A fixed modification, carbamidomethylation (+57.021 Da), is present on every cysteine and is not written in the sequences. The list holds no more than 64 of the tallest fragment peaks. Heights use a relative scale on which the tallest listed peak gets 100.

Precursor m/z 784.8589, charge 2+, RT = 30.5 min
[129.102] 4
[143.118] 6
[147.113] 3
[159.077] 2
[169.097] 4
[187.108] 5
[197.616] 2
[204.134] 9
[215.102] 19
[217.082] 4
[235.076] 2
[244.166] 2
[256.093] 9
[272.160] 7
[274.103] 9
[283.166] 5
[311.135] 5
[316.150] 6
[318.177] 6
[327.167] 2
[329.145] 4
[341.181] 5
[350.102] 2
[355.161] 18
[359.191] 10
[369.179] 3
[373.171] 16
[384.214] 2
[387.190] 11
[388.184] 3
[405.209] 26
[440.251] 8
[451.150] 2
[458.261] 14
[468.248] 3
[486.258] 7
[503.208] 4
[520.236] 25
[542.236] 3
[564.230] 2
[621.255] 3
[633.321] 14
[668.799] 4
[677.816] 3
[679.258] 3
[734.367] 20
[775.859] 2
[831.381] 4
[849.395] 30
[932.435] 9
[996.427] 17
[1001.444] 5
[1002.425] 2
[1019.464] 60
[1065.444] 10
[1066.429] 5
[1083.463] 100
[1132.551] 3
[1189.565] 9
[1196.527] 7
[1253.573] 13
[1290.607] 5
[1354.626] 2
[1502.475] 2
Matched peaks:
- y1 +K, 147.113
- y2 +G, 204.134
- y3 +N, 318.177
- y4 +S, 405.209
- y5 +D, 520.236
- y6 +L, 633.321
- y7 +T, 734.367
- y8 +D, 849.395
- y9 +M(+15.99), 996.427
- y10 +S, 1083.463
- y10++, 542.236
- y12 +GI, 1253.573
- y13 +T, 1354.626
- y13++, 677.816
- b2 +VD, 215.102
- b3 +T, 316.150
- b4 +G, 373.171
- b5 +I, 486.258
- y1-H2O, 129.102
- y4-NH3, 388.184
- y5-NH3, 503.208
- y8-H2O, 831.381
- y9-CH4SO, 932.435
- y10-CH4SO, 1019.464
- y10-H2O, 1065.444
- y10-NH3, 1066.429
- y11-CH4SO, 1132.551
- y12-CH4SO, 1189.565
- b4-H2O, 355.161
- b5-H2O, 468.248
- a2, 187.108
- a5, 458.261
- prec-H2O++, 775.859
- internal TG, 159.077
- internal DT, 217.082
- internal SM(+15.99), 235.076
- internal DTG-H2O, 256.093
- internal TGI, 272.160
- internal DTG, 274.103
- internal SM(+15.99)D, 350.102
- internal TGIS, 359.191
- internal DTGI, 387.190
- internal SM(+15.99)DT, 451.150
ID: VDTGISM(+15.99)DTLDSNGK
ID confidence: 0.99
Other possibilities: nothing close
Modified residues: oxidation on M7 | Theoretical neutral mass: 1567.7036 Da | Explained intensity: 87% | Bond coverage: 13 of 14 | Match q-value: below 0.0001 | Source protein: GB1/RHD3-type G domain-containing protein (SEY1, A0A8S8ZF01) | Location: 835-849 | Residues whose order the peaks leave open: V1-D2

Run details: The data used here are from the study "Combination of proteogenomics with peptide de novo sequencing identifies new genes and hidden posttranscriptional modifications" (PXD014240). Sample from Sordaria macrospora. Cleaved with trypsin.